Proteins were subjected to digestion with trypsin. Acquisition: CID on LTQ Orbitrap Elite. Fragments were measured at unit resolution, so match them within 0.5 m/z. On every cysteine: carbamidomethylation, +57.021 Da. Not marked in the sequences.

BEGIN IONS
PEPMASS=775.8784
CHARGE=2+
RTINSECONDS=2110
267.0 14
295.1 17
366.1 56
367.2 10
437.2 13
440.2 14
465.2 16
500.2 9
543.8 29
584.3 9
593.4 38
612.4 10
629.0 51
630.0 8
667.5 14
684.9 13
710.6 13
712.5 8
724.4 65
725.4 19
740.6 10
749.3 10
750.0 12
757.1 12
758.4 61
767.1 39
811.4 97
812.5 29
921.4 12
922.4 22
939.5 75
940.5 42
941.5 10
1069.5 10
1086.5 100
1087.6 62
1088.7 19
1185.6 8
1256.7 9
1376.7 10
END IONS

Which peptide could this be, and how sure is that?
MYAVFQSGGK(ac)QHR
Probability correct: 99%
Also possible: none

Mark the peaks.
a2 at 267.0, b2 at 295.1, b3 at 366.1, b3 iso1 at 367.2, a4 at 437.2, y3 at 440.2, b4 at 465.2, y9^2 at 543.8, a5 or y10-H2O^2 at 584.3, y10^2 at 593.4, b5 at 612.4, y11^2 at 629.0, y5 at 667.5, y12^2 at 710.6, y6 at 724.4, y6 iso1 at 725.4, parent-H2O^2 at 767.1, y7 at 811.4, y7 iso1 at 812.5, y8-H2O at 921.4, y8-NH3 at 922.4, y8 at 939.5, y8 iso1 at 940.5, y9-NH3 at 1069.5, y9 at 1086.5, y9 iso1 at 1087.6, y10 at 1185.6, y11 at 1256.7, b12 at 1376.7

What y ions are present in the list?
y3, y5, y6, y7, y8, y9, y10, y11 and y12.